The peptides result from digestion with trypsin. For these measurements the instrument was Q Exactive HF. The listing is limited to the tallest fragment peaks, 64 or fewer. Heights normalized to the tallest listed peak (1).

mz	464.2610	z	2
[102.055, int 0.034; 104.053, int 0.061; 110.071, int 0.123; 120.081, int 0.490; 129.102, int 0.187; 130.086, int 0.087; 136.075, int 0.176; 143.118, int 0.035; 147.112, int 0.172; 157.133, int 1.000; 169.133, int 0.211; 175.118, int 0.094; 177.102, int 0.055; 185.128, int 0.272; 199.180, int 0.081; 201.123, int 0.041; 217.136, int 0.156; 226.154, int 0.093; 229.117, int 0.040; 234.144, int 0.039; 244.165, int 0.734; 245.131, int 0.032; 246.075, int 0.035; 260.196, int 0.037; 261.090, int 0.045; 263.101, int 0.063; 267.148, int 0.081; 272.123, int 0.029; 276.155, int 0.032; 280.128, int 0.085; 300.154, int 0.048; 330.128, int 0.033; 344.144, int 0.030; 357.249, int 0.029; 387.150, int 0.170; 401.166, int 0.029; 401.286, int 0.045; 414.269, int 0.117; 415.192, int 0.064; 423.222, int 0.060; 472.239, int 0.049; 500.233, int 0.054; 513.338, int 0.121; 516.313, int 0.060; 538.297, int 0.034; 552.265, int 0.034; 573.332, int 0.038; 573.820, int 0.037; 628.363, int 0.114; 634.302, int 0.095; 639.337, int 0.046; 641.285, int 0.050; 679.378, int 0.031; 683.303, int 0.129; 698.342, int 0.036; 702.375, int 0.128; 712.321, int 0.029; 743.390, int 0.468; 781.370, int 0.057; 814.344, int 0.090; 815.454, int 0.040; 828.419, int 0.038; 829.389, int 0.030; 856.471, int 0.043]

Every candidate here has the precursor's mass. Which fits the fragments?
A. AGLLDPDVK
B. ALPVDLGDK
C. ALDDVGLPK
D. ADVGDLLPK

Answer: C
Matches among the b and y ions: 2 for A, 4 for B, 10 for C and 4 for D.

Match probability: 0.99
Annotated peaks: [(129.102, "y1-H2O"), (130.086, "y1-NH3"), (147.112, "y1"), (157.133, "a2"), (185.128, "b2"), (201.123, "int(LD-CO)"), (226.154, "y2-H2O"), (229.117, "int(LD)"), (244.165, "y2"), (272.123, "int(DVG)"), (300.154, "b3"), (330.128, "int(DDV)"), (344.144, "int(LDD)"), (357.249, "y3"), (387.150, "int(DDVG)"), (414.269, "y4"), (513.338, "y5"), (628.363, "y6"), (743.390, "y7"), (856.471, "y8")]